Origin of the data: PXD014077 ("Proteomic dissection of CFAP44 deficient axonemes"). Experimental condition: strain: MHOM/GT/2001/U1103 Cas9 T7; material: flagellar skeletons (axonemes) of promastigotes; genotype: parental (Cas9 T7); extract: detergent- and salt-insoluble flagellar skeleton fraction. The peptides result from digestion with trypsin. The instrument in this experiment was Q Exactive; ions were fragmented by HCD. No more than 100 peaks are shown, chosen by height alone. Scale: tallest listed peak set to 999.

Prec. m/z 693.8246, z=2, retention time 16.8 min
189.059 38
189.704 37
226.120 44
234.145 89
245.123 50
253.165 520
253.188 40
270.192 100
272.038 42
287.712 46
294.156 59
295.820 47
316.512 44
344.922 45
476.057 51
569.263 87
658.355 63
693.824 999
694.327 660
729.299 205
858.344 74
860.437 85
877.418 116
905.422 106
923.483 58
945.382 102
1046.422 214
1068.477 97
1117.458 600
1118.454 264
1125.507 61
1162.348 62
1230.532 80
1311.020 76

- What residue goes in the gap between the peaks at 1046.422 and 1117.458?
  The peaks are 71.036 apart, matching alanine (A) with residue mass 71.037.

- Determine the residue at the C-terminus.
  R, arginine.

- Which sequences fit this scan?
  IRATSEC[+57.0215]SYGSR
Confidence: confident, 99%

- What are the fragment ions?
  569.263: y5, 729.299: y6, 858.344: y7, 945.382: y8, 1046.422: y9, 1117.458: y10, 270.192: b2, 658.355: b6, 905.422: b8, 1068.477: b9, 1125.507: b10, 245.123: y2-NH3, 253.165: b2-NH3, 877.418: a8, 693.824: precursor++, 694.327: precursor++ iso1, 1118.454: y10 iso1

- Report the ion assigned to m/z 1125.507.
  It is b10 at m/z 1125.507: the first 10 residues (IRATSECSYG), charge 1+.

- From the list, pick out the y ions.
  y5, y6, y7, y8, y9 and y10.

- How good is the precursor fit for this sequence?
  Calculation gives m/z 693.8252, hence an error of -0.8 ppm.

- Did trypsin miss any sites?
  1, on the C-terminal side of R2.